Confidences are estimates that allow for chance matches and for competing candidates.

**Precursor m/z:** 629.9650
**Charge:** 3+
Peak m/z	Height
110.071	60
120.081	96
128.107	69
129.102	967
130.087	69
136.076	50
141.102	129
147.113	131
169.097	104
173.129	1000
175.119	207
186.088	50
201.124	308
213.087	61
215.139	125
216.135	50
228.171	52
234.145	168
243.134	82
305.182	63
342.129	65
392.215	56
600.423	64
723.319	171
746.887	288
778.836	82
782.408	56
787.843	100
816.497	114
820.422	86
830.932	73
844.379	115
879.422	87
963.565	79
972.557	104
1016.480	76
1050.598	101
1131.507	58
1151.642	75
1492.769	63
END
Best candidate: SLLEGQEDHYNN(-17.03)LSASK
Posterior probability: 35%
Alternatives: SLLEGQEDHYN(-17.03)NLSASK (prob. 35%); other (prob. 30%)
Precursor neutral mass: 1886.873 Da
Peak labels for the leading candidate: 147.113 (y1); 234.145 (y2); 305.182 (y3); 392.215 (y4); 879.422 (y8); 1016.480 (y9); 1131.507 (y10); 723.319 (y13^2); 787.843 (y14^2); 844.379 (y15^2); 201.124 (b2); 129.102 (y1-H2O); 130.087 (y1-NH3); 216.135 (y2-H2O); 778.836 (y14-H2O^2); 173.129 (a2); 186.088 (int GQ); 215.139 (int LE-CO); 243.134 (int LE); 110.071 (imm(H)); 136.076 (imm(Y))

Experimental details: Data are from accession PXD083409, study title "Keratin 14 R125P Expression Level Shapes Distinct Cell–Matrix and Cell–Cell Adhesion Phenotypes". Organism of origin: Homo sapiens. The peptides come from proteins digested with trypsin. Instrument = Q Exactive HF.